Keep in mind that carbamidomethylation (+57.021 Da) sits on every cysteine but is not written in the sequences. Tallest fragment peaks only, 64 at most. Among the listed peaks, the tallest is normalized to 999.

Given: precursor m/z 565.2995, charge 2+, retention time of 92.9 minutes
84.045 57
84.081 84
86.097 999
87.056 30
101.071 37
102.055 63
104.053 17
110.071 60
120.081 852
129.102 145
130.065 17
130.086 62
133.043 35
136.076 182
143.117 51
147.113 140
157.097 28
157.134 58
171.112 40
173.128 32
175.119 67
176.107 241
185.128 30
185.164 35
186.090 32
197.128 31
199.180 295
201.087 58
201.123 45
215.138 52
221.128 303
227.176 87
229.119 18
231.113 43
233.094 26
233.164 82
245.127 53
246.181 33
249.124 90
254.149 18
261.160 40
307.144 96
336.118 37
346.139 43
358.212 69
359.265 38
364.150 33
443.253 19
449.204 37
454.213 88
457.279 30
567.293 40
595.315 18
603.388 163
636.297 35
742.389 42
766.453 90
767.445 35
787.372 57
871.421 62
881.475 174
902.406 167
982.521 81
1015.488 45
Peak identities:
* 84.081 = K-NH3 immonium
* 86.097 = L/I immonium
* 120.081 = F immonium
* 129.102 = y1-H2O
* 130.086 = y1-NH3
* 136.076 = Y immonium
* 147.113 = y1
* 221.128 = a2
* 231.113 = b2-H2O
* 233.164 = FL-CO internal
* 245.127 = PF internal
* 246.181 = y2
* 249.124 = b2
* 261.160 = FL internal
* 346.139 = b3-H2O
* 358.212 = PFL internal
* 359.265 = y3
* 364.150 = b3
* 457.279 = PFLV internal
* 603.388 = y5
* 766.453 = y6
* 881.475 = y7
* 982.521 = y8
Likeliest peptide: FTDYPFLVK [99%]
Elemental formula: C57H80N10O14; Calculated mass: 1128.5855 Da; Intensity explained: 62%; Backbone bonds with an ion: 7 of 8; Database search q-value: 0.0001; Precursor neutral mass: 1128.584 Da; Residues the ladder does not order: P5-F6

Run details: Digestion: trypsin.